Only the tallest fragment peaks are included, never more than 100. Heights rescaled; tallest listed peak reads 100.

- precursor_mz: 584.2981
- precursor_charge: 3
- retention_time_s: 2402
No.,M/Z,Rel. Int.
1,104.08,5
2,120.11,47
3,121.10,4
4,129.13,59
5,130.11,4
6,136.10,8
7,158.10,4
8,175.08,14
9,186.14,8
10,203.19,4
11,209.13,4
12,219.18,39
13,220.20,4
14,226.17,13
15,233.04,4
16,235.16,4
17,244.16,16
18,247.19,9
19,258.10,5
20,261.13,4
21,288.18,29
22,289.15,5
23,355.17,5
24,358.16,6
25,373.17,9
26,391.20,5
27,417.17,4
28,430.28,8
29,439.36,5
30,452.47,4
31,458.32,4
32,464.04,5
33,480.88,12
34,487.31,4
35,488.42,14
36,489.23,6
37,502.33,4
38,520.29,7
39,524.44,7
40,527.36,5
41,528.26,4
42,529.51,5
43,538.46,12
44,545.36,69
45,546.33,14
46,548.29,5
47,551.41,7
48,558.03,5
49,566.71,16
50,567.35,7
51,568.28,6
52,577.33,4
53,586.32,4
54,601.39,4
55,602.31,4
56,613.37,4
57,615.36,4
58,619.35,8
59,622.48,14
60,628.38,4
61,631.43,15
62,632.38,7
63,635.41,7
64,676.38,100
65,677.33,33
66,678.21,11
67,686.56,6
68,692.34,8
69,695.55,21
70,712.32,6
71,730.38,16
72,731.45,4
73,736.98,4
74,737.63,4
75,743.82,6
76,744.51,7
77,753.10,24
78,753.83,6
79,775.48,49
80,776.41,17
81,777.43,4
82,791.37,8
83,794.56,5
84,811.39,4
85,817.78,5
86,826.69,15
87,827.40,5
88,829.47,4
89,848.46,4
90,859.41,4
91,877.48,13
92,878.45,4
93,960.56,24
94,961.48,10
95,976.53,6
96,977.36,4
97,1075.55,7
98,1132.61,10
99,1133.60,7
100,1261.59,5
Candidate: FDNIQGDAVKDLM[Oxidation]LR
Probability correct: 0.98
Modified residues: oxidation on M13; Formula: C75H123N21O25S; Theoretical neutral mass: 1749.8720 Da; Share of listed intensity explained: 17%; Cleavages seen: 6 of 14; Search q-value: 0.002; From protein: Trafficking protein particle complex subunit 12 (Trappc12, Q8K2L8); Protein positions: 407-421; Precursor neutral mass: 1749.872 Da
Ion assignments:
* 175.08 = y1
* 288.18 = y2
* 548.29 = y4
* 791.37 = y6
* 567.35 = y10^2
* 1261.59 = y11
* 631.43 = y11^2
* 960.56 = b9
* 480.88 = b9^2
* 158.10 = y1-NH3
* 622.48 = y11-H2O^2
* 235.16 = a2
* 120.11 = imm(F)

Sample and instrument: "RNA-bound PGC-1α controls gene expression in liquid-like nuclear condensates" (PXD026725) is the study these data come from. This one is from Mus musculus. The digestion used trypsin. Fragment masses are of low resolution, good to about 0.5 m/z.